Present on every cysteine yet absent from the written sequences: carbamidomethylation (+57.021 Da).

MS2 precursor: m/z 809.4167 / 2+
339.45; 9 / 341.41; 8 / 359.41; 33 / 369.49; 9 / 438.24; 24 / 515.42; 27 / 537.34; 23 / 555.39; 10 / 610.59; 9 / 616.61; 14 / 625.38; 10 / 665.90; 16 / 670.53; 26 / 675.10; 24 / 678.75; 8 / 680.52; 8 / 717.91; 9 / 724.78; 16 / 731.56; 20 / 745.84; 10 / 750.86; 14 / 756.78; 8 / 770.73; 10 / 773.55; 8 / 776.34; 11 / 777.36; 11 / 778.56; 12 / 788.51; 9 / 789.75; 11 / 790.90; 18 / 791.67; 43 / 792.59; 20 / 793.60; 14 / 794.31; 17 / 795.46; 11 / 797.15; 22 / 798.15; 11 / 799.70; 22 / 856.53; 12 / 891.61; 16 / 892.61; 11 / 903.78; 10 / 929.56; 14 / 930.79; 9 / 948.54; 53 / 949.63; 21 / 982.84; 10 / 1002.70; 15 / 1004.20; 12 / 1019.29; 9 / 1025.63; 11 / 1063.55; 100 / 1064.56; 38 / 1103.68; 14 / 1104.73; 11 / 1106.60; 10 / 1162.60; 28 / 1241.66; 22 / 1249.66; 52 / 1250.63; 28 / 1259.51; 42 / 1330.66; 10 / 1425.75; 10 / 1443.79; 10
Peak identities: y3 359.41; y5 515.42; y7 731.56; y8 891.61; y9 948.54; y10 1063.55; y11 1162.60; y12 1249.66; y12^2+ 625.38; y13^2+ 675.10; b4 369.49; b6 555.39; b7 670.53; b10 1002.70; b11 1103.68; b13 1259.51; b14 1330.66; b15 1443.79; b5-18 438.24; b6-18 537.34; b13-18 1241.66; b15-18 1425.75; a4 or y3-18 341.41; y6 or y12-18^2+ 616.61; y8 isotope 892.61; y9 isotope 949.63; y10 isotope 1064.56; b11 isotope 1104.73; y12 isotope 1250.63
Peptide call: VAVVSVDGCDTGVALR
How sure: 0.99
Mods: only the fixed ones | Elemental formula: C67H116N20O24S | Error: -0.2 ppm | Matched intensity: 61% | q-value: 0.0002 | Residues the ladder does not order: V1-V3, G12-V13

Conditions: Taxon: Mus musculus. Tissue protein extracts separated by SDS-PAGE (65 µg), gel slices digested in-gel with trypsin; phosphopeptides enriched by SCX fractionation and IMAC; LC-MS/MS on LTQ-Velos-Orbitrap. Sample details: run type: fraction series; material: brain; extract: whole proteome, in-gel tryptic digest; fraction: 2. Protease for the digest: trypsin. Fragmentation: CID. Fragment masses are of low resolution, good to about 0.5 m/z.